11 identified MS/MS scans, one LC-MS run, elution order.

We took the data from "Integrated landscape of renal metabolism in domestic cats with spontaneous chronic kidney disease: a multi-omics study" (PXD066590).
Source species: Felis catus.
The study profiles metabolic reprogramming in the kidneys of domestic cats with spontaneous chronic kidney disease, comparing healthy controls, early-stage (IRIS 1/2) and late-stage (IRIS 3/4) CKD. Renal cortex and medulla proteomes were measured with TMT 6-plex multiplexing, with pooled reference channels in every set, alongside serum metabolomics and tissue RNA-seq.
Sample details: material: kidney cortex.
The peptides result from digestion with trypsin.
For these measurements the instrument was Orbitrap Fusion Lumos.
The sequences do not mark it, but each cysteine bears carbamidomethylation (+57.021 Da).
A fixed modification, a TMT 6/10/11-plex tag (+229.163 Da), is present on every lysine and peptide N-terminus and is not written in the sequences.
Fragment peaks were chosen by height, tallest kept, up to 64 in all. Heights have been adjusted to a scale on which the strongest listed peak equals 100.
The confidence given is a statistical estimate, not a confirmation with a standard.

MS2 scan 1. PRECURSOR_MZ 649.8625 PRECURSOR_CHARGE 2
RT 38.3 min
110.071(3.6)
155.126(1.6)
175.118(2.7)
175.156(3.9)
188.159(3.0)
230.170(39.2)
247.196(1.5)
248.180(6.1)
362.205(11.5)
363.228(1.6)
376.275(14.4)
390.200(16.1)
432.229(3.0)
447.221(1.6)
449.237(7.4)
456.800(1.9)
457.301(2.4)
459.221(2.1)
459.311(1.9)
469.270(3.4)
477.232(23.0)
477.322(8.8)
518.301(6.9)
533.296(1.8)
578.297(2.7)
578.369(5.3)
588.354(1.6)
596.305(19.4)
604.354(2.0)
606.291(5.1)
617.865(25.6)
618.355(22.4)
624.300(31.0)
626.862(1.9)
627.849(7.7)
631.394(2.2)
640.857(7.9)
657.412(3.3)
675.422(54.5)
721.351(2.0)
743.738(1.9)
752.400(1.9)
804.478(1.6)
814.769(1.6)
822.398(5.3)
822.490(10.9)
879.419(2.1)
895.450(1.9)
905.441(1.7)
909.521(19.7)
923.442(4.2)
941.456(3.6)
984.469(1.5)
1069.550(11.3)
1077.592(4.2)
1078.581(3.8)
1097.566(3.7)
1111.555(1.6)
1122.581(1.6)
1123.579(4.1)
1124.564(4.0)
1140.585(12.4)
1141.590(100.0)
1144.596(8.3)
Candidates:
1. CSFPTTK (0.99)
Marked peaks: 230.170 -> intact tag, 362.205 -> a1, 376.275 -> y1, 390.200 -> b1, 447.221 -> internal FPTT, 449.237 -> a2, 459.221 -> b2-H2O, 459.311 -> y2-H2O, 477.232 -> b2, 477.322 -> y2, 578.369 -> y3, 596.305 -> a3, 606.291 -> b3-H2O, 624.300 -> b3, 640.857 -> parent-H2O²⁺, 657.412 -> y4-H2O, 675.422 -> y4, 721.351 -> b4, 804.478 -> y5-H2O, 822.398 -> b5, 822.490 -> y5, 895.450 -> a6, 905.441 -> b6-H2O, 909.521 -> y6, 923.442 -> b6

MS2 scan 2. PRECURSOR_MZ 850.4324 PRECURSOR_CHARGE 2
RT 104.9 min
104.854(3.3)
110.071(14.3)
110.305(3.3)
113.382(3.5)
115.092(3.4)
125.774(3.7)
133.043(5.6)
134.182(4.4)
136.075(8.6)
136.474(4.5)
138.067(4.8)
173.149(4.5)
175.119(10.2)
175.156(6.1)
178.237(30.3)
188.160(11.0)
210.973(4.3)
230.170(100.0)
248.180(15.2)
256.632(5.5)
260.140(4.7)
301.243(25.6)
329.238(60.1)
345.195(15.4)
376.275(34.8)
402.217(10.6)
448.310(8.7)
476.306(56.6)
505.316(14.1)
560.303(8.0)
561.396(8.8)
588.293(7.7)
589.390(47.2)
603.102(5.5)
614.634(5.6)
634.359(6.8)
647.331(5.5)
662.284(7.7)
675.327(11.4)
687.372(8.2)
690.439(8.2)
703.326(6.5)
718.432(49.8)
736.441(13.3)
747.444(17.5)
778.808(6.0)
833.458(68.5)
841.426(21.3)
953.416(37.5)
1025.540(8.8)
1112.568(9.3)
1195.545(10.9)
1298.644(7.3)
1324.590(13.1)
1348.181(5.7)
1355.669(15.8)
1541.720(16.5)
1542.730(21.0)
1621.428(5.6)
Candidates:
1. N(deam)GWSYDIEEK (0.99)
Marked peaks: 136.075 -> immonium Y, 230.170 -> intact tag, 345.195 -> b1, 376.275 -> y1, 402.217 -> b2, 505.316 -> y2, 560.303 -> a3, 588.293 -> b3, 634.359 -> y3, 647.331 -> a4, 675.327 -> b4, 747.444 -> y4, 841.426 -> parent-H2O²⁺, 953.416 -> b6, 1025.540 -> y6, 1112.568 -> y7, 1195.545 -> b8, 1298.644 -> y8, 1324.590 -> b9, 1355.669 -> y9

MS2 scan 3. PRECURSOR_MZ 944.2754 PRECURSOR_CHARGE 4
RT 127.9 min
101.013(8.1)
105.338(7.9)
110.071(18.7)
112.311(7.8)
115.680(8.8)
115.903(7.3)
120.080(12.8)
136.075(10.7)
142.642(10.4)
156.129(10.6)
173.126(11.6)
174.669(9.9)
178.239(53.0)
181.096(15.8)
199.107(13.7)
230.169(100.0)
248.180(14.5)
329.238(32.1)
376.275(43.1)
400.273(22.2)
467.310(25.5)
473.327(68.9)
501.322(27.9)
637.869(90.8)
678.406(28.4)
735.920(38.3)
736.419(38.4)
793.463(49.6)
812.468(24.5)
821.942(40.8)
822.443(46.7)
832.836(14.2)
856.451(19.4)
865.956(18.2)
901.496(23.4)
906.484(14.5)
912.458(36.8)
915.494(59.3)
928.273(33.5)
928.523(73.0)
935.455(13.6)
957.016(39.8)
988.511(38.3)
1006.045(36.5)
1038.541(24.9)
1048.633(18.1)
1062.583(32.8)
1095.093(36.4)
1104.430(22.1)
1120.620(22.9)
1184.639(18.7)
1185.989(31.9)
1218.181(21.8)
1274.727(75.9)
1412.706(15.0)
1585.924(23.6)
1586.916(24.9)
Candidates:
1. VATPVDWKDGDSVM(ox)VLPTIPEDEAKK at M+1 (0.99)
Marked peaks: 181.096 -> internal TP-H2O, 199.107 -> internal TP, 230.169 -> intact tag, 329.238 -> b1, 376.275 -> y1, 400.273 -> b2, 467.310 -> y4²⁺, 473.327 -> a3, 501.322 -> b3, 637.869 -> y7²⁺, 678.406 -> b8²⁺, 735.920 -> b9²⁺, 736.419 -> y9-NH3²⁺, 793.463 -> y10²⁺, 812.468 -> b6, 821.942 -> b11²⁺, 822.443 -> b11²⁺+i, 856.451 -> b12-H2O²⁺, 906.484 -> b13-NH3²⁺, 988.511 -> b14²⁺, 1048.633 -> y5, 1184.639 -> b18-H2O²⁺, 1274.727 -> y7, 1585.924 -> y10, 1586.916 -> y10+i

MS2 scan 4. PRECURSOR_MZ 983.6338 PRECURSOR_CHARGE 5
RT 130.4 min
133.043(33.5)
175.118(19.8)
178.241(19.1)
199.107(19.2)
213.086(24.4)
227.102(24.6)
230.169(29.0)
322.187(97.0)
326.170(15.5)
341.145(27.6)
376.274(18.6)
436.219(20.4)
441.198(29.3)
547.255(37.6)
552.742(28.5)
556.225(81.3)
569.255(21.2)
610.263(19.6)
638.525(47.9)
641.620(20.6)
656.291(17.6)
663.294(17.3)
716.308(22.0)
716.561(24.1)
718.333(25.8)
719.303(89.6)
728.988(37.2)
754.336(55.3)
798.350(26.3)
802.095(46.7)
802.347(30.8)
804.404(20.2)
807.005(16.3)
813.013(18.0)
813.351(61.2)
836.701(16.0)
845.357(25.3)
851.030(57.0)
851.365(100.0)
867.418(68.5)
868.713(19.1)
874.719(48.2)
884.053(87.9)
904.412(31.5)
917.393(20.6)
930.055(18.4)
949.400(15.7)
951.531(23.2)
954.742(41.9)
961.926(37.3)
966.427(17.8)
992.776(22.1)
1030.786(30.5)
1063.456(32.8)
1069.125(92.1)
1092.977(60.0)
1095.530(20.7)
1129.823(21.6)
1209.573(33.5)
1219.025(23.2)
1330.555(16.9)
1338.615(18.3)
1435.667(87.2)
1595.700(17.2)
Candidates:
1. DSDGDGRGDACKDDFDHDNVPDIDDICPENIDISETDFR at M+1 (0.95)
Marked peaks: 133.043 -> immonium C(cam), 175.118 -> y1, 199.107 -> internal PE-CO, 213.086 -> internal PD, 227.102 -> internal PE, 230.169 -> intact tag, 322.187 -> y2, 326.170 -> internal PDI, 341.145 -> internal PEN, 441.198 -> internal PDID, 547.255 -> b3, 552.742 -> b9²⁺, 556.225 -> internal PDIDD, 569.255 -> internal PENID, 641.620 -> b14³⁺, 718.333 -> y12²⁺, 719.303 -> b5, 728.988 -> b16³⁺, 754.336 -> y6, 798.350 -> y13²⁺, 813.013 -> b18³⁺, 813.351 -> b18³⁺+i, 851.030 -> b19³⁺, 851.365 -> b19³⁺+i, 867.418 -> y7, 884.053 -> b20³⁺, 904.412 -> b13²⁺, 954.742 -> b22³⁺, 961.926 -> b14²⁺, 1030.786 -> b24³⁺, 1069.125 -> b25³⁺, 1092.977 -> b16²⁺, 1095.530 -> y9, 1209.573 -> y10, 1219.025 -> b18²⁺, 1338.615 -> y11, 1435.667 -> y12, 1595.700 -> y13

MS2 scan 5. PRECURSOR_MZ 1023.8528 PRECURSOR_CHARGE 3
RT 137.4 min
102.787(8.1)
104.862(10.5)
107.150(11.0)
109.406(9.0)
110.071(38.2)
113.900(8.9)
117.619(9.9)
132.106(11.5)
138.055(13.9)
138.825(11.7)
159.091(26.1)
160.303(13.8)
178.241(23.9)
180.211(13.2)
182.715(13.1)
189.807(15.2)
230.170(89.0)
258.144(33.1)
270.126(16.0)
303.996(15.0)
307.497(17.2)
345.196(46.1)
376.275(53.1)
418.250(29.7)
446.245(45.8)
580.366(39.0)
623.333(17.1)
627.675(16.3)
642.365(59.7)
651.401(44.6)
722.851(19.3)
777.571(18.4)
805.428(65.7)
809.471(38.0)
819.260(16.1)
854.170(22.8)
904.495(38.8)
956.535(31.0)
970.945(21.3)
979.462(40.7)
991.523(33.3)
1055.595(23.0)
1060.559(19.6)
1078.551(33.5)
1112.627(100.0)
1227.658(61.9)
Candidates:
1. DTPVYVSSPTWENHN(deam)GVFSAAGFK (0.90)
Marked peaks: 110.071 -> immonium H, 159.091 -> immonium W, 230.170 -> intact tag, 345.196 -> b1, 376.275 -> y1, 418.250 -> a2, 446.245 -> b2, 580.366 -> y3, 642.365 -> b4, 651.401 -> y4, 805.428 -> b5, 809.471 -> y6, 904.495 -> b6, 956.535 -> y7, 970.945 -> b15-NH3²⁺, 979.462 -> b15²⁺, 991.523 -> b7, 1055.595 -> y8, 1060.559 -> b8-H2O, 1078.551 -> b8, 1112.627 -> y9, 1227.658 -> y10

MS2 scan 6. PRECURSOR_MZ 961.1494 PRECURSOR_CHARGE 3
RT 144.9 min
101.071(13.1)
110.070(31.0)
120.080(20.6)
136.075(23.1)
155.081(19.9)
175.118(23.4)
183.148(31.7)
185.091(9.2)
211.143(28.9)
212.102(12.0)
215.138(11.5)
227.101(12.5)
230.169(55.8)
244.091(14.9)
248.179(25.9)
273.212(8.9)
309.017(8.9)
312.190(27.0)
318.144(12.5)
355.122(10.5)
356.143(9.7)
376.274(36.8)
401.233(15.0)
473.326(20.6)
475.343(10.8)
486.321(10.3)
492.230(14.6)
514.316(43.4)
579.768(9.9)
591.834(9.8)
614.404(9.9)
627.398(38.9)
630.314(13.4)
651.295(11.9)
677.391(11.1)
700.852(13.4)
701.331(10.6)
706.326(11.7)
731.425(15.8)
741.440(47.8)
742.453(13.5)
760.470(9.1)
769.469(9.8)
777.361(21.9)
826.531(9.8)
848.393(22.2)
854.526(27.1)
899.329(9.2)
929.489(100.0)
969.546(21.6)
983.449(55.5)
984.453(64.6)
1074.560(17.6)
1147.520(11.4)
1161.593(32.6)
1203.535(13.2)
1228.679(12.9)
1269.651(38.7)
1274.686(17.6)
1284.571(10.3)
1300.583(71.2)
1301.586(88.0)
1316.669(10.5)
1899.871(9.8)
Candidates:
1. GNILNLN(deam)GAGDPLTPGYPANEYAYR at M+1 (0.90)
Marked peaks: 136.075 -> immonium Y, 175.118 -> y1, 230.169 -> intact tag, 244.091 -> internal N(deam)GA, 312.190 -> internal PLT, 318.144 -> internal PGY, 401.233 -> b2, 486.321 -> a3, 492.230 -> y8²⁺, 514.316 -> b3, 627.398 -> b4, 701.331 -> y5, 741.440 -> b5, 826.531 -> a6, 854.526 -> b6, 969.546 -> b7, 983.449 -> y8, 984.453 -> y8+i, 1203.535 -> y10, 1269.651 -> b11, 1300.583 -> y11, 1301.586 -> y11+i

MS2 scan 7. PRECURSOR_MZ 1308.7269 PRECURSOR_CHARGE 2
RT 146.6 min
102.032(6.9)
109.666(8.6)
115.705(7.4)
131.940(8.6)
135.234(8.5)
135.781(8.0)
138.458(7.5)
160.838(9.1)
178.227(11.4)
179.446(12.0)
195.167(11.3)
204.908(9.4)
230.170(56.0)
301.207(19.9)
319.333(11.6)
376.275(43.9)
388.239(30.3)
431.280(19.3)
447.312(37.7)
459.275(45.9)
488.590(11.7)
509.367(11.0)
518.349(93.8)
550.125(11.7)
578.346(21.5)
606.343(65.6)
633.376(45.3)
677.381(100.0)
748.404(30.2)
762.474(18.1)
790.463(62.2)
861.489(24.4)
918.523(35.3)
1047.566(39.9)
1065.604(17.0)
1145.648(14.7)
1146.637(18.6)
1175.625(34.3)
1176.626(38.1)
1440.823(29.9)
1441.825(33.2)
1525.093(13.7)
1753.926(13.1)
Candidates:
1. ASAFALQEQPVVNAVIDDAAK at M+1 (0.99)
Marked peaks: 230.170 -> intact tag, 301.207 -> b1, 376.275 -> y1, 388.239 -> b2, 431.280 -> a3, 447.312 -> y2, 459.275 -> b3, 518.349 -> y3, 578.346 -> a4, 606.343 -> b4, 633.376 -> y4, 677.381 -> b5, 748.404 -> y5, 762.474 -> a6, 790.463 -> b6, 861.489 -> y6, 918.523 -> b7, 1047.566 -> b8, 1175.625 -> b9, 1176.626 -> b9+i, 1440.823 -> y12, 1441.825 -> y12+i

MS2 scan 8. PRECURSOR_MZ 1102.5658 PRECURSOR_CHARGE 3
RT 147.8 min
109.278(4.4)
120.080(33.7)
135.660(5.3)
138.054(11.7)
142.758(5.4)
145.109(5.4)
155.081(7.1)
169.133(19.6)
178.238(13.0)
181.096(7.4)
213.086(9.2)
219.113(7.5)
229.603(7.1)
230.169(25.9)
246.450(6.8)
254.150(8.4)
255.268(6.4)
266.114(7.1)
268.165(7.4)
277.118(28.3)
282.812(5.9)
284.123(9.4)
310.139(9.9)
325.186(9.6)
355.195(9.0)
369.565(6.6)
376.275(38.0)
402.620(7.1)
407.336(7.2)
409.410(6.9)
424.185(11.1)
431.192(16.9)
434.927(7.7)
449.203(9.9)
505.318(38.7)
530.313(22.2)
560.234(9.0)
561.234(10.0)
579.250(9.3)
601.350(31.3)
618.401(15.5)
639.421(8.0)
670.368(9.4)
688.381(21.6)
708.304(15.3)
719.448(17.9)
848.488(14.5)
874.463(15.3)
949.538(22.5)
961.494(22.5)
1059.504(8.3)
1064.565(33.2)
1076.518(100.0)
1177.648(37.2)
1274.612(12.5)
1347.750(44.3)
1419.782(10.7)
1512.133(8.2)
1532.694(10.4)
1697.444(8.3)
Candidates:
1. TQAASWSDPTEETGPVAGILDTETLEK at M+1 (0.99)
Marked peaks: 155.081 -> internal GP, 213.086 -> internal DP, 230.169 -> intact tag, 254.150 -> internal GPV, 268.165 -> internal PVA, 325.186 -> internal GPVA, 355.195 -> internal TGPV, 376.275 -> y1, 505.318 -> y2, 530.313 -> b3, 601.350 -> b4, 618.401 -> y3, 670.368 -> b5-H2O, 688.381 -> b5, 719.448 -> y4, 848.488 -> y5, 874.463 -> b6, 949.538 -> y6, 961.494 -> b7, 1064.565 -> y7, 1076.518 -> b8, 1177.648 -> y8, 1274.612 -> b10, 1347.750 -> y10, 1532.694 -> b12

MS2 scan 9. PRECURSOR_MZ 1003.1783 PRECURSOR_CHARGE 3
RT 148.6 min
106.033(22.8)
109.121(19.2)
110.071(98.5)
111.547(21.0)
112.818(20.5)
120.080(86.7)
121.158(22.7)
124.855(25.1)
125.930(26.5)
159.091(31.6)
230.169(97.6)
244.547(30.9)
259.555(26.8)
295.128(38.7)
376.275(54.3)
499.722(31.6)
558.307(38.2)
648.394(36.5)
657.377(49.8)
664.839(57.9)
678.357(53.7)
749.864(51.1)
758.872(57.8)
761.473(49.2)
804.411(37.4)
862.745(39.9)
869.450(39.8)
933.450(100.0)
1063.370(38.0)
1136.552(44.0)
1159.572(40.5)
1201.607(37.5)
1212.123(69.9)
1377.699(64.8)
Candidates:
1. YLAALHENCSQLIQTIEDTGTIMR at M+1 (0.90)
Marked peaks: 110.071 -> immonium H, 230.169 -> intact tag, 648.394 -> b4, 678.357 -> y6, 749.864 -> b11-H2O²⁺, 758.872 -> b11²⁺, 761.473 -> b5, 933.450 -> y16²⁺, 1136.552 -> y10, 1377.699 -> y12

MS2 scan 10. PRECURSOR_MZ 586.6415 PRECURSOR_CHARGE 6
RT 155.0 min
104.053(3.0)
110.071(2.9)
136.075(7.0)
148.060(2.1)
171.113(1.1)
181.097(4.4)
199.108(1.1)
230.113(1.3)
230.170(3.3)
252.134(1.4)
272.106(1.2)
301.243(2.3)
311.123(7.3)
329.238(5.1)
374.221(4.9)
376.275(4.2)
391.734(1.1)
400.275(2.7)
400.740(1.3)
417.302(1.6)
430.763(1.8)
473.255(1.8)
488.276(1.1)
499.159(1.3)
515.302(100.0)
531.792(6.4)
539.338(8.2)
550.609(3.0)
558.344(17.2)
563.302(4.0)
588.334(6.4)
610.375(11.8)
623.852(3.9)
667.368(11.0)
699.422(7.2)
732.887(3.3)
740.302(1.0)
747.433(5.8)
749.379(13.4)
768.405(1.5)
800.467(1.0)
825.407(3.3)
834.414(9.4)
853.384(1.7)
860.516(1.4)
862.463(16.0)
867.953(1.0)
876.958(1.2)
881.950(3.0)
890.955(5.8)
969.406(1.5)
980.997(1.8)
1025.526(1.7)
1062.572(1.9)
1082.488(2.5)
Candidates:
1. VADALTQAVAHMDDLPTAMSALSDLHAYK at M+1 (0.99)
Marked peaks: 104.053 -> immonium M, 110.071 -> immonium H, 136.075 -> immonium Y, 171.113 -> internal AV, 181.097 -> internal PT-H2O, 199.108 -> internal PT, 230.113 -> internal TQ, 230.170 -> intact tag, 301.243 -> a1, 329.238 -> b1, 374.221 -> y4²⁺, 376.275 -> y1, 400.275 -> b2, 430.763 -> y5²⁺, 488.276 -> y6²⁺, 499.159 -> internal HMDD, 515.302 -> b3, 531.792 -> y7²⁺, 539.338 -> y2, 588.334 -> y8²⁺, 610.375 -> y3, 623.852 -> y9²⁺, 667.368 -> y10²⁺, 699.422 -> b5, 732.887 -> y11²⁺, 747.433 -> y4, 768.405 -> y12²⁺, 800.467 -> b6, 825.407 -> b14-H2O²⁺, 834.414 -> b14²⁺, 860.516 -> y5, 881.950 -> b15-H2O²⁺, 890.955 -> b15²⁺, 980.997 -> b17-H2O²⁺, 1025.526 -> b18²⁺, 1062.572 -> y7

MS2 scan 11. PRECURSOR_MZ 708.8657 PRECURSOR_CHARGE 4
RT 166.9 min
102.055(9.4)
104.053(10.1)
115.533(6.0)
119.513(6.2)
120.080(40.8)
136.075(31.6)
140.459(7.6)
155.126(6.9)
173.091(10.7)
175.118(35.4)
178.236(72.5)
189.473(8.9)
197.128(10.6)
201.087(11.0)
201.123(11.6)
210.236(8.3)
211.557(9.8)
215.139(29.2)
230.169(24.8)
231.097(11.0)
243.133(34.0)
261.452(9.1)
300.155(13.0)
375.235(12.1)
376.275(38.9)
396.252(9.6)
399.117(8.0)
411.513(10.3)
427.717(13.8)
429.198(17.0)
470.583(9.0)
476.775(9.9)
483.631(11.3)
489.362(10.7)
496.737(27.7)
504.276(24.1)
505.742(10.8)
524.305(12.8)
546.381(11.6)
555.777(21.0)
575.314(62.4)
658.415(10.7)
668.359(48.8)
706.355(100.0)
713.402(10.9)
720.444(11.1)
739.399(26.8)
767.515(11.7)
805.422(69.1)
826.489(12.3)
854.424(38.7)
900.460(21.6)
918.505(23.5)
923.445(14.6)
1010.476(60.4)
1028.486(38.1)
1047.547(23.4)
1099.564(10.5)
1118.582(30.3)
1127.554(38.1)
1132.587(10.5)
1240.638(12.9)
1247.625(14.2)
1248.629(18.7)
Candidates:
1. FFSGADSSVLELTEAELVMAETVR at M+2 (0.99)
Marked peaks: 102.055 -> immonium E, 104.053 -> immonium M, 120.080 -> immonium F, 173.091 -> internal EA-CO, 175.118 -> y1, 197.128 -> internal LT-H2O, 201.087 -> internal EA, 201.123 -> internal TV, 215.139 -> internal LT, 230.169 -> intact tag, 231.097 -> internal TE, 243.133 -> internal LE, 375.235 -> y3, 504.276 -> y4, 524.305 -> b2, 555.777 -> y21⁴⁺, 575.314 -> y5, 668.359 -> b4, 706.355 -> y6, 739.399 -> b5, 805.422 -> y7, 854.424 -> b6, 918.505 -> y8, 923.445 -> b7-H2O, 1010.476 -> b8-H2O, 1028.486 -> b8, 1047.547 -> y9, 1099.564 -> a9, 1118.582 -> y10, 1127.554 -> b9, 1240.638 -> b10, 1247.625 -> y11, 1248.629 -> y11+i